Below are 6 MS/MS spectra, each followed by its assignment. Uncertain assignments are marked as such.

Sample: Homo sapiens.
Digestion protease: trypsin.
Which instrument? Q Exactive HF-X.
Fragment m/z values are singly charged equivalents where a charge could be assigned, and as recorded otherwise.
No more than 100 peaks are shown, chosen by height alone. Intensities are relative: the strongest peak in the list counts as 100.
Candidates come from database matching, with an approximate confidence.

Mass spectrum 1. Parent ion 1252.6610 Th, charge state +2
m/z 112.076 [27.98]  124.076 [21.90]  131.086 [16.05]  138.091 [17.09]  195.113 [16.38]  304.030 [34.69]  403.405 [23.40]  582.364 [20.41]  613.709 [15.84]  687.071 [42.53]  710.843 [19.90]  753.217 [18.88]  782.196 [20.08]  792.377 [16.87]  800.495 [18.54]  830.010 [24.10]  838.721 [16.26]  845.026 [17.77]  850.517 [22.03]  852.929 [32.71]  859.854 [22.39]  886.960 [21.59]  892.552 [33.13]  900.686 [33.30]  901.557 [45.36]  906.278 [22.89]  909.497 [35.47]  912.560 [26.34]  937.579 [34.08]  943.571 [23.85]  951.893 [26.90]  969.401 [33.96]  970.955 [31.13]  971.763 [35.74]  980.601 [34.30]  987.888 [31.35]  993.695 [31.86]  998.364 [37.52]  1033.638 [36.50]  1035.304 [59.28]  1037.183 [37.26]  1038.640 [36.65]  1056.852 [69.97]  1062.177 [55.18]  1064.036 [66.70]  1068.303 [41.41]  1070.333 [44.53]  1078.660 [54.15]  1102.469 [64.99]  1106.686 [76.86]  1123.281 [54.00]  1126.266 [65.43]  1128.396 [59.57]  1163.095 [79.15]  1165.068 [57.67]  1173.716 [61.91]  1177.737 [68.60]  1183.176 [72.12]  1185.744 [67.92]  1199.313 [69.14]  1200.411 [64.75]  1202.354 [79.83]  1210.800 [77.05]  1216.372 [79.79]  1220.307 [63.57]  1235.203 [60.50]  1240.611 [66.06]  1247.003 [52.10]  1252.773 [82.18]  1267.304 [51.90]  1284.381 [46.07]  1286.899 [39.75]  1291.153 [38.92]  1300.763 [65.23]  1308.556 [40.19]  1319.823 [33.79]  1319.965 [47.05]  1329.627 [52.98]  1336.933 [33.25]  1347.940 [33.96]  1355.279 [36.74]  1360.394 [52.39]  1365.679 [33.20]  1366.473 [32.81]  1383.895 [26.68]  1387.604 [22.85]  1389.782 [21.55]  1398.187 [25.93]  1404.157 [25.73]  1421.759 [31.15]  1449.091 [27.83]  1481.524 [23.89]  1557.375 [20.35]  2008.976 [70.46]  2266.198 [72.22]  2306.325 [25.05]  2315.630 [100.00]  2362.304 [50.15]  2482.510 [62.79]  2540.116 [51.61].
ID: [+229.1629]-STDSPVTM[+15.9949]K[+229.1629]SSSEPGYK[+229.1629] - uncertain; or [+229.1629]-HTGQRPFRC[+57.0215]QLC[+57.0215]PRAFSR as its M+1 isotope - outside chance
Observed mass: 2503.307 Da
Assignments for the first candidate:
- y6, 909.497
- b9, 1421.759

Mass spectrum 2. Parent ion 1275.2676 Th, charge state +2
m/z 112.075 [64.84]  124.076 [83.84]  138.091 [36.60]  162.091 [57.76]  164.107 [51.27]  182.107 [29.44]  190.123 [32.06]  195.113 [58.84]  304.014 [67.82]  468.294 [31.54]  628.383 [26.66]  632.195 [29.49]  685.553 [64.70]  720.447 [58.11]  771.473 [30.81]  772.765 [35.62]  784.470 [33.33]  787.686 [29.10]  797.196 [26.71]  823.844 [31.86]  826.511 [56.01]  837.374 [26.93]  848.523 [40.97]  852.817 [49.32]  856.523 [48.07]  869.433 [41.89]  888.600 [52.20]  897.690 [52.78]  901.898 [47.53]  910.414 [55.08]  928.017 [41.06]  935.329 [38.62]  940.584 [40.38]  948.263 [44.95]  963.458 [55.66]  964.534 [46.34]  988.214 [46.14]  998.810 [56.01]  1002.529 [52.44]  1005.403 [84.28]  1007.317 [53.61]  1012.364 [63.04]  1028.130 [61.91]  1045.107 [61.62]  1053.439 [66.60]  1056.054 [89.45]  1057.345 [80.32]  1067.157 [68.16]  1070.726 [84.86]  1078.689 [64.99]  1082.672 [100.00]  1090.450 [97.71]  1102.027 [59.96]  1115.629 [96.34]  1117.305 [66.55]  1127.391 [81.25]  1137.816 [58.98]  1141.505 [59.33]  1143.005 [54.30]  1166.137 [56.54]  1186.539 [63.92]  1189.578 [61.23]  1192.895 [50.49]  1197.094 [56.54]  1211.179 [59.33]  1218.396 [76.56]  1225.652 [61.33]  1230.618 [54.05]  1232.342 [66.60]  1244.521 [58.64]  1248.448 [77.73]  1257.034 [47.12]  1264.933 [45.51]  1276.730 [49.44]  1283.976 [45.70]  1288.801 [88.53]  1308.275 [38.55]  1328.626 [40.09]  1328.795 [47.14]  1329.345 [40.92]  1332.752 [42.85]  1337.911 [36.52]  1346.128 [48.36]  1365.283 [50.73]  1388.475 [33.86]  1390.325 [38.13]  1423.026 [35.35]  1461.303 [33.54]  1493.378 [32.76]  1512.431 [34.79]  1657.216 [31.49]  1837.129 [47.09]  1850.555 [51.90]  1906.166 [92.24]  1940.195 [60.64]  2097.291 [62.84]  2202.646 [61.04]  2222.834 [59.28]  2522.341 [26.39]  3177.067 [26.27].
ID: [+229.1629]-LAETLAK[+229.1629]TQVAGGQLSFK[+229.1629] - uncertain
Observed mass: 2548.521 Da
Assignments:
- b11-NH3++, 784.470
- y14, 1906.166
- b15, 1940.195

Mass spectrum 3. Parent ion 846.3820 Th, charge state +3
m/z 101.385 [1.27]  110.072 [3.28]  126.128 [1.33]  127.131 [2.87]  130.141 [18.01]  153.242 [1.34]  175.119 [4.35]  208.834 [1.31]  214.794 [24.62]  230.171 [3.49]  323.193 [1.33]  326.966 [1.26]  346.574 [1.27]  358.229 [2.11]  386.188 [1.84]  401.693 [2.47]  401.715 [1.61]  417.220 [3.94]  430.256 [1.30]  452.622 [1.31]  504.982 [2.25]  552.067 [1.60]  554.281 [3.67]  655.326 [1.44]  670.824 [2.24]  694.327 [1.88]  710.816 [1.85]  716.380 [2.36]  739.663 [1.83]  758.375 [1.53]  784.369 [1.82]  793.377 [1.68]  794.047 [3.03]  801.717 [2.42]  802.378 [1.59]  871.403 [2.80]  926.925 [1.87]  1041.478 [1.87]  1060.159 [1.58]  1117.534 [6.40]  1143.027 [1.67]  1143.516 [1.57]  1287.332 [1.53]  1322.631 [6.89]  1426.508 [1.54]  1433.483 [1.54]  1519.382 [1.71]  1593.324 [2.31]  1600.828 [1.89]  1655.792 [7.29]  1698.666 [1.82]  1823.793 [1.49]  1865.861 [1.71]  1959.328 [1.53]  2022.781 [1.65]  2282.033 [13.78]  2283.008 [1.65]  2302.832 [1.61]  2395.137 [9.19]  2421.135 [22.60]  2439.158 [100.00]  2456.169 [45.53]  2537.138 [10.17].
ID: none found
Observed mass: 2536.124 Da

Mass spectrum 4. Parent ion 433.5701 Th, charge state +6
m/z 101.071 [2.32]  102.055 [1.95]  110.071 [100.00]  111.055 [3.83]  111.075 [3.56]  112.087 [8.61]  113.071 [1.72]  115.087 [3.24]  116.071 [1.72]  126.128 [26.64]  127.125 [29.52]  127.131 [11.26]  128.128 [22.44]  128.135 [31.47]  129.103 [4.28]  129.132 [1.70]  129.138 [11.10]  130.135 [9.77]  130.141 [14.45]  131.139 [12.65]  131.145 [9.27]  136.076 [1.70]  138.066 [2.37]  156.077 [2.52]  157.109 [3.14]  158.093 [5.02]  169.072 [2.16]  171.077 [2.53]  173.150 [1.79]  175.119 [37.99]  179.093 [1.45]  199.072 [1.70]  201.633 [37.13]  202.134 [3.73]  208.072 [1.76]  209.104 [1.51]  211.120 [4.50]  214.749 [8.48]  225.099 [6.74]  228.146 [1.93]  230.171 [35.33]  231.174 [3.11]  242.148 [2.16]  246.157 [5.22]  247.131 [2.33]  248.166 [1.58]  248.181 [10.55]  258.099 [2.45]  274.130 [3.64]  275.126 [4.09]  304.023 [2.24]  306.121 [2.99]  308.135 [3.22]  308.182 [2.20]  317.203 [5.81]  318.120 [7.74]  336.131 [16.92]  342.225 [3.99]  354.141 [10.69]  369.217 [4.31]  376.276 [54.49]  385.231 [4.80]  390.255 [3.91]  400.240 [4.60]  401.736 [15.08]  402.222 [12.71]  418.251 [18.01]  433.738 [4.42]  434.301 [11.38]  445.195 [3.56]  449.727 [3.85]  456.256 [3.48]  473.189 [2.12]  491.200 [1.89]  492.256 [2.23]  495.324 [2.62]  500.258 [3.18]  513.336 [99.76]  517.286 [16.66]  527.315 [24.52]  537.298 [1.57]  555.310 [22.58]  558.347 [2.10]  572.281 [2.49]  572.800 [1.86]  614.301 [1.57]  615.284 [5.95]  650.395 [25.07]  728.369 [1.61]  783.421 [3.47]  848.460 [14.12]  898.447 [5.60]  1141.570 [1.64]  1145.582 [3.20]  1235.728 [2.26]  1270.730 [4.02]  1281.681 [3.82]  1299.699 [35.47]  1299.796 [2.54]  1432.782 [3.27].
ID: no reliable match
Observed mass: 2595.377 Da

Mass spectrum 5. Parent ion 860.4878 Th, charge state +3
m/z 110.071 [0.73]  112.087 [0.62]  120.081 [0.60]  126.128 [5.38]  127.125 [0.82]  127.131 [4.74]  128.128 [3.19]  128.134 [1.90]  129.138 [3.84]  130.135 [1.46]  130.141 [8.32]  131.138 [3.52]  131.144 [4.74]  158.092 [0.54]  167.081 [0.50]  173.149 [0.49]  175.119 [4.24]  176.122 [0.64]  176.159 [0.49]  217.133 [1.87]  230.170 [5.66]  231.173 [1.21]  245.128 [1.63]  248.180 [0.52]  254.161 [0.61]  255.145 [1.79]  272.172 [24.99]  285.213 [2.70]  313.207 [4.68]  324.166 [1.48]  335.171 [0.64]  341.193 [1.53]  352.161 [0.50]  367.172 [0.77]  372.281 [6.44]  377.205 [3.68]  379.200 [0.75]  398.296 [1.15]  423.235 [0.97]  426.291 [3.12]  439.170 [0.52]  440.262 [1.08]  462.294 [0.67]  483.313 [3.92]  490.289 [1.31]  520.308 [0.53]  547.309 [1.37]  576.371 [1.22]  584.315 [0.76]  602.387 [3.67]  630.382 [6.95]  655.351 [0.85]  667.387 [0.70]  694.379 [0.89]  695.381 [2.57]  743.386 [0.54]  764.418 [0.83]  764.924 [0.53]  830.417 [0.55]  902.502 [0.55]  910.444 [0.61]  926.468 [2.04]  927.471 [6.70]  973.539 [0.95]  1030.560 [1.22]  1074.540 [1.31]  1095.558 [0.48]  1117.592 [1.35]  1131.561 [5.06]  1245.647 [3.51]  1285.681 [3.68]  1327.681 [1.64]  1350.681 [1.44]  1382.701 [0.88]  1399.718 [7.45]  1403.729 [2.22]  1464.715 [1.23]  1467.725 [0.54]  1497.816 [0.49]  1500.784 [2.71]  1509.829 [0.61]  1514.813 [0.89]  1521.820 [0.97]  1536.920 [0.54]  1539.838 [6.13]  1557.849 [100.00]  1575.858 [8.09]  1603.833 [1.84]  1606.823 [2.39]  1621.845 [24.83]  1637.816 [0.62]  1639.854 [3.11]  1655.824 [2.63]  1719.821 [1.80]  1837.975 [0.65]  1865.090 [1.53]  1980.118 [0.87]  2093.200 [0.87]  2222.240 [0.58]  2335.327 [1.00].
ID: unidentified
Observed mass: 2578.442 Da

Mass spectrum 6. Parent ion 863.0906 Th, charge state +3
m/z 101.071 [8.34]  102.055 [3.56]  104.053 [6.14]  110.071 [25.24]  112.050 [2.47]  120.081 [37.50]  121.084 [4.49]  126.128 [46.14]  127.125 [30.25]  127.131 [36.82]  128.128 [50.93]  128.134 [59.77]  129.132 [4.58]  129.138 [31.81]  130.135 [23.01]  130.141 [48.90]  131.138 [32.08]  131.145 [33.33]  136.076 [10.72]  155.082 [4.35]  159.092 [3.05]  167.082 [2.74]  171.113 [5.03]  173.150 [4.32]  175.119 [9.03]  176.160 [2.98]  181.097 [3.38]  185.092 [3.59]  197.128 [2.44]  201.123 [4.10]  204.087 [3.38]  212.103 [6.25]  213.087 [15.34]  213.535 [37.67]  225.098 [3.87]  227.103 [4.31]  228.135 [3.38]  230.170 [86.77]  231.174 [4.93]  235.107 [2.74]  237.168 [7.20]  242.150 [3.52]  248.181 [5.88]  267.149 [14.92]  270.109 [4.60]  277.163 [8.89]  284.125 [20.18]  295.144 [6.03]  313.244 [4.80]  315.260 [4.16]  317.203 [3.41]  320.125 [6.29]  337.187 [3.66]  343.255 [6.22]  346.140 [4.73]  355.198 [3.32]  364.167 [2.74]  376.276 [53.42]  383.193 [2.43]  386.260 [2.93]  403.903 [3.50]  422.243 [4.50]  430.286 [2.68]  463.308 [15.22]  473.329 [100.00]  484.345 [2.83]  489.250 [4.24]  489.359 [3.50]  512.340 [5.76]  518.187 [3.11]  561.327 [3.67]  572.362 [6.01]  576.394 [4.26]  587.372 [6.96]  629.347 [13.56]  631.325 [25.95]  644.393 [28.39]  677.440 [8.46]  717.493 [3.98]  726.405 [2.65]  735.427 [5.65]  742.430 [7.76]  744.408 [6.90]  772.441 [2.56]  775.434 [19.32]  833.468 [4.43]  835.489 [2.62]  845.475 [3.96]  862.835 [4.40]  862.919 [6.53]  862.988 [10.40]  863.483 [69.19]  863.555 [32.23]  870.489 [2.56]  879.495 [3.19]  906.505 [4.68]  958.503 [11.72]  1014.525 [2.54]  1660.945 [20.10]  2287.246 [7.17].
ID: no peptide assigned
Observed mass: 2586.250 Da